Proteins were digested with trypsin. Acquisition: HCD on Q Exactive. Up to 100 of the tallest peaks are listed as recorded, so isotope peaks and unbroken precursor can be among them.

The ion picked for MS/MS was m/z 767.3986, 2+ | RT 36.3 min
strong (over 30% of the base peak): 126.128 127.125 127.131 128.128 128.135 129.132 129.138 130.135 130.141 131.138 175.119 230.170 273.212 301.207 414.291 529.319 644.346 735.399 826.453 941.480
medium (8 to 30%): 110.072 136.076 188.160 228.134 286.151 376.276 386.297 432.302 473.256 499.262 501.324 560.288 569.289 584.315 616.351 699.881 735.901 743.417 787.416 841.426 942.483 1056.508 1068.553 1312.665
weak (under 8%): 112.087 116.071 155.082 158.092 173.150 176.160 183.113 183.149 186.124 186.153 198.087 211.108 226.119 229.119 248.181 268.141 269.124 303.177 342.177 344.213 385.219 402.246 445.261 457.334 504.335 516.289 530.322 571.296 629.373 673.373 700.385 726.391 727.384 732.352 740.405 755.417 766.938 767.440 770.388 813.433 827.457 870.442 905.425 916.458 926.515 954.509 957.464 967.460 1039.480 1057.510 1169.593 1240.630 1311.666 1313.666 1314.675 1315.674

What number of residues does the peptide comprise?
A total of 11 residues.

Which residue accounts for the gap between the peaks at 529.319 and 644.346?
Gap of 115.027 observed, consistent with residue mass 115.027 for aspartate (D).

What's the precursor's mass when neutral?
1532.783 Da; that is (m/z − 1.00728) times 2.

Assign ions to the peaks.
y1 +R	175.119
y2 +Q	303.177
y3 +V	402.246
y4 +N	516.289
y5 +I	629.373
y6 +N	743.417
b1 +(+229.16)-A	301.207
b2 +L	414.291
b3 +N(+0.98)	529.319
b4 +D	644.346
b6 +M(+15.99)N	905.425
y1-NH3	158.092
y2-NH3	286.151
y3-NH3	385.219
y4-NH3	499.262
y6-NH3	726.391
y7-CH4SO	826.453
y8-CH4SO	941.480
y9-CH4SO	1056.508
y10-CH4SO	1169.593
b5-CH4SO	727.384
b6-CH4SO	841.426
b7-CH4SO	954.509
b8-CH4SO	1068.553
a1	273.212
a2	386.297
a3	501.324
a4	616.351
precursor-CH4SO++	735.399
int NIN	342.177
Imm-R-NH3	112.087
intact tag	230.170
reporter ion	126.128
reporter ion	127.125
reporter ion	127.131
reporter ion	128.128
reporter ion	128.135
reporter ion	129.132
reporter ion	129.138
reporter ion	130.135
reporter ion	130.141
reporter ion	131.138
b3 M+1	530.322
precursor-CH4SO++ M+1	735.901
y7-CH4SO M+1	827.457
y8-CH4SO M+1	942.483
y9-CH4SO M+1	1057.510

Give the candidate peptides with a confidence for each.
(+229.16)-ALN(+0.98)DM(+15.99)NINVQR
Assignment confidence: firm
Also possible: none close

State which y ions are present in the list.
y1, y2, y3, y4, y5 and y6.